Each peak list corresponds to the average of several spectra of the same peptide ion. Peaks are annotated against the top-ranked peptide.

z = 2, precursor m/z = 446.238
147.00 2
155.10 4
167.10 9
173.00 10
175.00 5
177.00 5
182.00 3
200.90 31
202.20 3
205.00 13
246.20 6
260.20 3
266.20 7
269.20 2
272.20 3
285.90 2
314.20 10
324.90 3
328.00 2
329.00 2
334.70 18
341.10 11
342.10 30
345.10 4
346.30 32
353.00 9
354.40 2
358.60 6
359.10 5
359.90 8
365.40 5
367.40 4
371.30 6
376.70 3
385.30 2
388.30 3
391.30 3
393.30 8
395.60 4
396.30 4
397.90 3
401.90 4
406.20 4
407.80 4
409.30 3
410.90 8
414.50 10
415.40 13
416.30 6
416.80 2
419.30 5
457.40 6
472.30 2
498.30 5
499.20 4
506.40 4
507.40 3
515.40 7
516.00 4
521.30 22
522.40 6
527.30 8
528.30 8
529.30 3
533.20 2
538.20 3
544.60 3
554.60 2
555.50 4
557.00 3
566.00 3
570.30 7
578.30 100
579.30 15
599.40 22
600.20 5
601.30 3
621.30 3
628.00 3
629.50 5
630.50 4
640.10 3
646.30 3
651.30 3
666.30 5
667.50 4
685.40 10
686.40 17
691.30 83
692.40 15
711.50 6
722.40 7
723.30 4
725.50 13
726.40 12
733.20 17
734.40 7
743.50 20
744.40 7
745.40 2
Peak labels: y(2) +AR (246.20) | y(3) +F (393.30) | y(5) +AG (521.30) | y(6) +G (578.30) | y(7) +I (691.30) | y(7)++ (346.30) | b(2) +AE (200.90) | b(3) +I (314.20) | b(7) (646.30) | a(2) (173.00) | y(5) iso1 (522.40) | y(6) iso1 (579.30) | y(7) iso1 (692.40)
Candidate peptides: {"AEIGAGFAR": "99%"}
Molecular formula: C39H62N12O12
Calculated mass: 890.4610 Da

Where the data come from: The biological material was derived from Schizosaccharomyces pombe. The technique used to fragment the peptides was CID. Fragments were measured at unit resolution, so match them within 0.5 m/z.